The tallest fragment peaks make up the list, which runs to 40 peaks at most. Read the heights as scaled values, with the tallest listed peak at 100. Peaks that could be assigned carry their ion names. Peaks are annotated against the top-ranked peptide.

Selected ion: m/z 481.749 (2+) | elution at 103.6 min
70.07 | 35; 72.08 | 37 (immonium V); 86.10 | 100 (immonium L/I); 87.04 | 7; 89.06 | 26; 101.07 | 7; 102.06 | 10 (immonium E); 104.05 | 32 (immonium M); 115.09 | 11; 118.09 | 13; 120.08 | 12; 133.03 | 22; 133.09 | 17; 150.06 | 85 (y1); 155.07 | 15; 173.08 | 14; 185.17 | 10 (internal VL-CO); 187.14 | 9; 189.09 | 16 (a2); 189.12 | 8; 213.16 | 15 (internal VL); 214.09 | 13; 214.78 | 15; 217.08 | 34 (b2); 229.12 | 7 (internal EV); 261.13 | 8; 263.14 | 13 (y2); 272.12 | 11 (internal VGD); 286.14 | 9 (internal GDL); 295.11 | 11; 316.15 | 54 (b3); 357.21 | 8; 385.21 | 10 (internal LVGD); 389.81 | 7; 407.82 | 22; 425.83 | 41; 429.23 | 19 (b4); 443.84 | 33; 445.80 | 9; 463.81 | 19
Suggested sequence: SEVLVGDLM
ID confidence: firm
Modified residues: none
Intensity explained: 55%
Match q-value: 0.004
Protein match: Cyclic AMP-dependent transcription factor ATF-4 (ATF4, P18848)
Organism: Homo sapiens
Precursor neutral mass: 961.483 Da

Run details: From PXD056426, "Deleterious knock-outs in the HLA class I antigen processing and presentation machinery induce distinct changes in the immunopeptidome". Organism(s): Homo sapiens. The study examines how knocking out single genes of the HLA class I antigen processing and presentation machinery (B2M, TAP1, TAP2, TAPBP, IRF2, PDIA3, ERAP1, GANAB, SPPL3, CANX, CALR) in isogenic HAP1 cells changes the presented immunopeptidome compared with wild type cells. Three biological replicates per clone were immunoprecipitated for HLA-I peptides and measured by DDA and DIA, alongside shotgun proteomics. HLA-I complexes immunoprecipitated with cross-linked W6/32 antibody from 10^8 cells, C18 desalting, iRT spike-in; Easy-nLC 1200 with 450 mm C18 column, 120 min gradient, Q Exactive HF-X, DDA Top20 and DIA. The sample: strain: HAP1; material: cultured cells; extract: HLA class I immunopeptides (W6/32 immunoprecipitation). Measurement was carried out with no protease digestion. Fragmentation mode: HCD.